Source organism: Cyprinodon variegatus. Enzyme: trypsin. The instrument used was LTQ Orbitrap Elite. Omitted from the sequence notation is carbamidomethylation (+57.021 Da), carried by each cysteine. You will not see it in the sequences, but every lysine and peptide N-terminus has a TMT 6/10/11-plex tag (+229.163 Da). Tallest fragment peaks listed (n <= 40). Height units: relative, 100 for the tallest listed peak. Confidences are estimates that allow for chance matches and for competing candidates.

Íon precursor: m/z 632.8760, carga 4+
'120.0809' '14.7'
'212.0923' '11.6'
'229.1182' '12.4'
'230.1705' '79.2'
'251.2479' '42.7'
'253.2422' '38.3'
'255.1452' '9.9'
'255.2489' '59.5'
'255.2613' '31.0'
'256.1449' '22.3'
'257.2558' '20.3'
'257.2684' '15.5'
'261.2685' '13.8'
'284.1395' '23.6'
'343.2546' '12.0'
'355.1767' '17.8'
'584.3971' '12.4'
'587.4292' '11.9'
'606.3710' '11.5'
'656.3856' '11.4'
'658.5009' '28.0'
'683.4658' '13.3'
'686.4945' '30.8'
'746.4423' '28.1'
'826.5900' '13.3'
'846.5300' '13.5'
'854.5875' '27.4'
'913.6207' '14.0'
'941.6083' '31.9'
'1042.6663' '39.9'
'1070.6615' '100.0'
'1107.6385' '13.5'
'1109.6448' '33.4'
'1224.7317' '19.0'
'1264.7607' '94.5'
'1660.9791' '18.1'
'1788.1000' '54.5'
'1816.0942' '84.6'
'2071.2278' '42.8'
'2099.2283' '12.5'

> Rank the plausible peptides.
KVPASEPGSFKPWALNI (confidence 99%)

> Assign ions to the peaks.
120.0809 [F immonium], 229.1182 [y(2)-NH3], 230.1705 [whole tag], 355.1767 [int. PWA], 587.4292 [b(1)], 656.3856 [b(9) 2+], 658.5009 [a(2)], 686.4945 [b(2)], 746.4423 [int. PGSFK], 826.5900 [a(4)], 854.5875 [b(4)], 1042.6663 [a(6)], 1070.6615 [b(6)], 1224.7317 [b(8)], 1788.1000 [a(11)], 1816.0942 [b(11)], 2071.2278 [a(13)], 2099.2283 [b(13)]